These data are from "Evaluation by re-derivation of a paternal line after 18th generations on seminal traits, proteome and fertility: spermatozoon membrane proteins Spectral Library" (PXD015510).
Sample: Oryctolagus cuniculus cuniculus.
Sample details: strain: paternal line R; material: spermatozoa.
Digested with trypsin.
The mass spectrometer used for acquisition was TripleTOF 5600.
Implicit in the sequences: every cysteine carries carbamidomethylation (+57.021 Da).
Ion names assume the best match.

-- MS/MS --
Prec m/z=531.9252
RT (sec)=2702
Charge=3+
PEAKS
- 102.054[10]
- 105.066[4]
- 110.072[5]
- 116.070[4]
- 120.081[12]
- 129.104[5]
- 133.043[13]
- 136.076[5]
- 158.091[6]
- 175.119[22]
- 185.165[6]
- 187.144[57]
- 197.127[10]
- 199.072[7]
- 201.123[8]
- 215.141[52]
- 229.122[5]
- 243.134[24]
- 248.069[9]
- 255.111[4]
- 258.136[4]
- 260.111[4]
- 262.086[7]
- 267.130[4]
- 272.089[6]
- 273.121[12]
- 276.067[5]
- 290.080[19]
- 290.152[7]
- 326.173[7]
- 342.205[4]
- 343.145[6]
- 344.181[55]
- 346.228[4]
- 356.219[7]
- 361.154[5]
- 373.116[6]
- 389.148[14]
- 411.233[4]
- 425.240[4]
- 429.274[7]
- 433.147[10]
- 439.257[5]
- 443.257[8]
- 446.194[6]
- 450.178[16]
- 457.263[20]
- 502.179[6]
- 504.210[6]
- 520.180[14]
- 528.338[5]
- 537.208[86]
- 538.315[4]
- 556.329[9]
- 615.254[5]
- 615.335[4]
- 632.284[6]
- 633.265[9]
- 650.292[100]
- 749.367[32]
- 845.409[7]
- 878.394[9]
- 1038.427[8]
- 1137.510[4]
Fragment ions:
- 175.119: y1
- 450.178: y3
- 537.208: y4
- 650.292: y5
- 749.367: y6
- 878.394: y7
- 1038.427: y8
- 1137.510: y9
- 215.141: b2
- 344.181: b3
- 457.263: b4
- 556.329: b5
- 845.409: b7
- 158.091: y1-NH3
- 273.121: y2-NH3
- 433.147: y3-NH3
- 520.180: y4-NH3
- 632.284: y5-H2O
- 633.265: y5-NH3
- 197.127: b2-H2O
- 326.173: b3-H2O
- 439.257: b4-H2O
- 538.315: b5-H2O
- 187.144: a2
- 429.274: a4
- 528.338: a5
- 201.123: int(LS)
- 243.134: int(LE)
- 248.069: int(SC)
- 262.086: int(CE-CO)
- 276.067: int(CD)
- 290.080: int(CE)
- 342.205: int(EIV)
- 343.145: int(LSC-H2O)
- 356.219: int(LEI)
- 361.154: int(LSC)
- 389.148: int(VCE)
- 102.054: imm(E)
- 133.043: imm(C(cam))
Peptide: TLEIVCEVLSCDR
Assignment confidence: almost certain, 99%
Mods: only the fixed ones | Calculated mass: 1592.7538 Da | Explained intensity: 84% | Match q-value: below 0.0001 | Protein: Ropporin-1A (ROPN1, G1T8F4) | Taxon: Oryctolagus cuniculus | Observed mass: 1592.754 Da | Order not shown by the fragments: T1-L2, C11-D12